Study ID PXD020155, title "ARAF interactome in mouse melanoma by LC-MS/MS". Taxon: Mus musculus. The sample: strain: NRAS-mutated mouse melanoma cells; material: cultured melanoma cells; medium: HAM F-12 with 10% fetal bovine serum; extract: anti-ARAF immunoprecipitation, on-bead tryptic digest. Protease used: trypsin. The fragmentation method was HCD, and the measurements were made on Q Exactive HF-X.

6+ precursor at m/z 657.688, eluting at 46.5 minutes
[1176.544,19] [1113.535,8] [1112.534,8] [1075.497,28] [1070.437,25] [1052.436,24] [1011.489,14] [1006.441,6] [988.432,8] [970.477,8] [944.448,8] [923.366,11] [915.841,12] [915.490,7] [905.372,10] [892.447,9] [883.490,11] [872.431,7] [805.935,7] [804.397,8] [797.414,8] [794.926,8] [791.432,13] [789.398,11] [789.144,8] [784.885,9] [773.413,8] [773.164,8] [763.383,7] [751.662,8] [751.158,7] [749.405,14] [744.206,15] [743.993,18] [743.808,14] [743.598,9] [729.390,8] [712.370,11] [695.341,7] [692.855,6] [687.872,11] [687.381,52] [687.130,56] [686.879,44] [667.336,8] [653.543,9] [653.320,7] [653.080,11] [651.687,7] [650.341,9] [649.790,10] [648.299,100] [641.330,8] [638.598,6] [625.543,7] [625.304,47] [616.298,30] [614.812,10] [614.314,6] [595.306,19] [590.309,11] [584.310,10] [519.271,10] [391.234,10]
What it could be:
#1 NLPPSGTVSSSGIPPHVKAPVSQPRVDAKPEVQSQPPR (confidence 0.60)
Interpreted peaks: y9++ = 519.271; y5+ = 584.310; b7+ = 667.336; y6-NH3+ = 695.341; y6+ = 712.370; y20+++ = 729.390; y14-H2O++ = 794.926; y25+++ = 915.490
Likely also present: HTM[Oxidation]MFSATFPK [z=2] - y3+ = 391.234; y7+ = 797.414; b8+ = 923.366; b9+ = 1070.437